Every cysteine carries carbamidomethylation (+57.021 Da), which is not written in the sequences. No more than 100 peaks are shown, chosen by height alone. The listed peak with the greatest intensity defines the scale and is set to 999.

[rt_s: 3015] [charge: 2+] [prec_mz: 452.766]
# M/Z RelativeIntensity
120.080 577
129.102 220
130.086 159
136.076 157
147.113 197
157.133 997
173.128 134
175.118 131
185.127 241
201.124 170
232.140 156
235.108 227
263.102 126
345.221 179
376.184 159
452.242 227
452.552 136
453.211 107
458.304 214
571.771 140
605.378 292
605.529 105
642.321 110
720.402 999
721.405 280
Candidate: ALDFLLGR (secure)
PTMs: none | Monoisotopic mass: 903.5178 Da | Bonds covered: 6 of 7 | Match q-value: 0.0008 | Protein: GPI transamidase component PIG-S (pigs-1, Q22496) | Residues: 19-26 | Protein's organism: Caenorhabditis elegans | Neutral mass: 903.517 Da | Order not fixed by the main ion series: A1-L2
Peak identities: 120.080 -> imm. F; 157.133 -> a2; 175.118 -> y1; 185.127 -> b2; 232.140 -> y2; 235.108 -> DF-CO internal; 263.102 -> DF internal; 345.221 -> y3; 376.184 -> LDF internal; 458.304 -> y4; 605.378 -> y5; 720.402 -> y6; 721.405 -> y6 isotope

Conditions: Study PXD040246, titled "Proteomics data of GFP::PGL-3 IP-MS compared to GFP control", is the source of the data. Derived from Caenorhabditis elegans. Peptides were generated by digestion with trypsin. The spectra come from Orbitrap Exploris 480, and fragmentation was by HCD.